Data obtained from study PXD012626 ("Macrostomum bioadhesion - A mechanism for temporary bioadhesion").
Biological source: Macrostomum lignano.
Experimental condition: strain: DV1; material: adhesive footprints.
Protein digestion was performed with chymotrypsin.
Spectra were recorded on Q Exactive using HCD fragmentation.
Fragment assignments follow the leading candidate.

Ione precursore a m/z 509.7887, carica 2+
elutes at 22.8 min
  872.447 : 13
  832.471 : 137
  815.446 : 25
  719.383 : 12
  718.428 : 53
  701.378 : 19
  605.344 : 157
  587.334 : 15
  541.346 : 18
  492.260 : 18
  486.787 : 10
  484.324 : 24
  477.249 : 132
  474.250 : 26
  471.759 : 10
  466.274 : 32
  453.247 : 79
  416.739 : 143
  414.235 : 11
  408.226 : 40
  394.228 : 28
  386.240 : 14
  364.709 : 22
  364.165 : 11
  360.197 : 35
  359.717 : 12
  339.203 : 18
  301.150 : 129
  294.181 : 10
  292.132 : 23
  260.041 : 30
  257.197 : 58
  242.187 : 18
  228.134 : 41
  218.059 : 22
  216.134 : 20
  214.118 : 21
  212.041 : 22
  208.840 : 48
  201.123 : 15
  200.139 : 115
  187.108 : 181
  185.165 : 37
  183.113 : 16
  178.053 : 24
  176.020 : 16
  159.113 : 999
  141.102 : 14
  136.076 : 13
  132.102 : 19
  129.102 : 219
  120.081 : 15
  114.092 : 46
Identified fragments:
132.10 y1+
292.13 y2+
477.25 y4+
605.34 y5+
718.43 y6+
359.72 y6++
832.47 y7+
416.74 y7++
466.27 y8++
187.11 b2+
301.15 b3+
414.24 b4+
114.09 y1-H2O+
815.45 y7-NH3+
408.23 y7-NH3++
159.11 a2+
386.24 a4+
200.14 internal-NI-CO
214.12 internal-VN
218.06 internal-GC(cam)
228.13 internal-NI
242.19 internal-IK
257.20 internal-KK
474.25 internal-KKGC(cam)
484.32 internal-NIKK
Best candidate: SVNIKKGC(cam)L, 99%
Modifications: carbamidomethylation on C8
Elemental formula: C43H79N13O13S
Monoisotopic mass: 1017.5641 Da
Share of listed intensity explained: 75%
Backbone bonds with an ion: 7 of 8
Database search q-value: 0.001
Order not fixed by the main ion series: K6-G7